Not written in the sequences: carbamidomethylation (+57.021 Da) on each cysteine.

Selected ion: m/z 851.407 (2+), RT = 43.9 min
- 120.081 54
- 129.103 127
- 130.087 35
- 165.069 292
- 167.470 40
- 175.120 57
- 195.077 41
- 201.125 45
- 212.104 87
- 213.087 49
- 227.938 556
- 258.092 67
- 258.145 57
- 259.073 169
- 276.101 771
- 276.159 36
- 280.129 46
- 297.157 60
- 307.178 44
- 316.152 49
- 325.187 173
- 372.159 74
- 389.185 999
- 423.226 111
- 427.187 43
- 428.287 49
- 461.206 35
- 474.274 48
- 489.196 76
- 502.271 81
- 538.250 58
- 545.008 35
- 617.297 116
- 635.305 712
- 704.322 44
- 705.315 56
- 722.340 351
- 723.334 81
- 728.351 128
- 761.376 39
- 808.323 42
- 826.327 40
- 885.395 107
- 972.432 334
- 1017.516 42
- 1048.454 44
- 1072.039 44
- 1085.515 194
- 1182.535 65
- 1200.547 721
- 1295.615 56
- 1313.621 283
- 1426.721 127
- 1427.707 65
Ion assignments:
276.159,y2 +EK
423.226,y3 +F
538.250,y4 +D
635.305,y5 +P
722.340,y6 +S
885.395,y7 +Y
972.432,y8 +S
1085.515,y9 +L
1200.547,y10 +N(+0.98)
1313.621,y11 +I
1426.721,y12 +L
276.101,b2 +M(+15.99)Q
389.185,b3 +L
502.271,b4 +I
617.297,b5 +N(+0.98)
129.103,y1-H2O
130.087,y1-NH3
258.145,y2-H2O
704.322,y6-H2O
705.315,y6-NH3
1182.535,y10-H2O
1295.615,y11-H2O
212.104,b2-CH4SO
258.092,b2-H2O
259.073,b2-NH3
325.187,b3-CH4SO
372.159,b3-NH3
474.274,a4
201.125,int(LS)
213.087,int(PD)
316.152,int(N(+0.98)LS)
489.196,int(PDFE)
120.081,immonium F
Top candidate: M(+15.99)QLIN(+0.98)LSYSPDFEK
Match confidence: 99%
Modifications: oxidation on M1 and deamidation on N5
Molecular formula: C76H116N16O26S
Calculated mass: 1700.7967 Da
Intensity explained: 78%
Backbone bonds with an ion: 11 of 13
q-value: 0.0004
Protein match: Glutathione S-transferase (LOC101705794, A0AAX6PK27)
Location: 111-124
Organism: Heterocephalus glaber
Residues the ladder does not order: M1-Q2, E13-K14

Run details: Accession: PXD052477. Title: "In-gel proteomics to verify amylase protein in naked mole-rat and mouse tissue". Species in the dataset: Mus musculus and Heterocephalus glaber. Protein digestion was performed with trypsin. The instrument in this experiment was Orbitrap Exploris 480; ions were fragmented by HCD.